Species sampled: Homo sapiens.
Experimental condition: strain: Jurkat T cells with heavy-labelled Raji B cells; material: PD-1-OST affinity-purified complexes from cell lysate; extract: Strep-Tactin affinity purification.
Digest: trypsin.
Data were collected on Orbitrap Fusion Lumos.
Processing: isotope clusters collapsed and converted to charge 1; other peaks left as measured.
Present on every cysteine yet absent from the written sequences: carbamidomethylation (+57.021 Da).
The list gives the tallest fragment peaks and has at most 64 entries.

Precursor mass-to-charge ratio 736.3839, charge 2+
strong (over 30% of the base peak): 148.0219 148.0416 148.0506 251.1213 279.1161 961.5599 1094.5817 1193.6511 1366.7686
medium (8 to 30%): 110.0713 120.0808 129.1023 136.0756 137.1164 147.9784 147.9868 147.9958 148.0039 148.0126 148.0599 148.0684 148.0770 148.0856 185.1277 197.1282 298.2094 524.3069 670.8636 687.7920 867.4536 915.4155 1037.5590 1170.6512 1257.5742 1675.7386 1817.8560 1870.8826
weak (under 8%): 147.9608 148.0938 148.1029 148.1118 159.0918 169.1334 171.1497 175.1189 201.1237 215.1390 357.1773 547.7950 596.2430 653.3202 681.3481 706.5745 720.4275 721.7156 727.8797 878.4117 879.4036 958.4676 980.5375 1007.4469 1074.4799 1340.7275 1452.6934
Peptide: MFVGGLSWDTSK(+8)K(+8)
Confidence: 0.99
Modified residues: a heavy SILAC label on K12 and a heavy SILAC label on K13 | Molecular formula: C54[13C]12H102N12[15N]4O19S | Calculated mass: 1470.7512 Da | Precursor error: +1.4 ppm | Matched intensity: 34% | Bonds covered: 6 of 12 | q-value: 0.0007 | From protein: Heterogeneous nuclear ribonucleoprotein A/B (HNRNPAB, Q99729) | Species: Homo sapiens | Measured neutral mass: 1470.753 Da | Order not fixed by the main ion series: S7-K13
Peak identities: [(867.45, "y7"), (980.54, "y8"), (1037.56, "y9"), (1094.58, "y10"), (547.80, "y10++"), (1193.65, "y11"), (1340.73, "y12"), (670.86, "y12++"), (279.12, "b2"), (137.12, "y1-H2O"), (251.12, "a2"), (120.08, "imm. F"), (159.09, "imm. W")]